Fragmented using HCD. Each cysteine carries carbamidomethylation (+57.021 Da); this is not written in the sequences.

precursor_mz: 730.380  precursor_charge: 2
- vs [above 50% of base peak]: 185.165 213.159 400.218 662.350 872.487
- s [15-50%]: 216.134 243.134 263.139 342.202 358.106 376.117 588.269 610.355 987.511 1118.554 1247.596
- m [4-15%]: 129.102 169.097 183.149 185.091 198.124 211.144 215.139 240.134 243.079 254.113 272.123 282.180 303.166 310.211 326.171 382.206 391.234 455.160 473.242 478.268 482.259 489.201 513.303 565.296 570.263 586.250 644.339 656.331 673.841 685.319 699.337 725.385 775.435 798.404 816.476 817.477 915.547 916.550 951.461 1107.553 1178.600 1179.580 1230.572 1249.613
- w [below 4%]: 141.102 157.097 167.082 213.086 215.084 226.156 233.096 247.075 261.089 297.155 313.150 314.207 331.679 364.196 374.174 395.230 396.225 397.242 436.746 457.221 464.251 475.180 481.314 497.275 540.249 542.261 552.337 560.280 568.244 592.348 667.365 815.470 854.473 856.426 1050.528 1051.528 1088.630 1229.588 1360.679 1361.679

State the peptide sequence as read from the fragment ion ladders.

The precursor has m/z 730.380 and charge 2+, which gives a neutral mass of 1458.745 Da.

y series, read from the C-terminus, beginning at water plus a proton (19.018):
y2 263.139: +244.121 = a gap, perhaps F + P, or L/I + M
y3 391.234: +128.095 = K
y4 478.268: +87.034 = S
y5 565.296: +87.028 = S
y6 662.350: +97.054 = P
y7 775.435: +113.085 = L/I
y8 872.487: +97.052 = P
y9 987.511: +115.024 = D
y10 1118.554: +131.043 = M
y11 1247.596: +129.042 = E
y12 1360.679: +113.083 = L/I
Mass difference, last y ion to MH+: 99.07 = V

b series, N-terminal residue first, counted from a proton (1.007):
b2 213.159: +212.152 = a gap, perhaps L/I + V
b3 342.202: +129.043 = E
b4 473.242: +131.040 = M
b5 588.269: +115.027 = D
b6 685.319: +97.050 = P
b7 798.404: +113.085 = L/I

Putting the steps together: VLEMDPLPSSK<244.121>. This is not a full sequence. I and L are not distinguished.

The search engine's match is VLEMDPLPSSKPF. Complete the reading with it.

Gap 244.121 -> PF (244.121)
Calculated mass 1458.743 Da; observed 1458.745 Da.

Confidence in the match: confident
Explained peaks: 263.139 y2, 391.234 y3, 478.268 y4, 565.296 y5, 662.350 y6, 331.679 y6++, 775.435 y7, 872.487 y8, 436.746 y8++, 987.511 y9, 1118.554 y10, 1247.596 y11, 1360.679 y12, 213.159 b2, 342.202 b3, 473.242 b4, 588.269 b5, 685.319 b6, 798.404 b7, 644.339 y6-H2O, 854.473 y8-H2O, 1229.588 y11-H2O, 1230.572 y11-NH3, 570.263 b5-H2O, 185.165 a2, 314.207 a3, 157.097 PS-CO internal, 167.082 PS-H2O internal, 183.149 PL-CO internal, 185.091 PS internal, 198.124 SK-H2O internal, 211.144 PL internal, 213.086 DP internal, 215.139 LE-CO internal, 216.134 SK internal, 226.156 KP internal, 233.096 EM-CO internal, 243.079 EM-H2O internal, 243.134 LE internal, 247.075 MD internal, 254.113 PSS-H2O internal, 261.089 EM internal, 272.123 PSS internal, 303.166 SSK internal, 326.171 DPL internal, 358.106 EMD-H2O internal, 374.174 LEM internal, 376.117 EMD internal, 395.230 PLPS internal, 400.218 PSSK internal, 482.259 PLPSS internal, 489.201 LEMD internal, 497.275 PSSKP internal, 610.355 PLPSSK internal, 1361.679 y12 isotope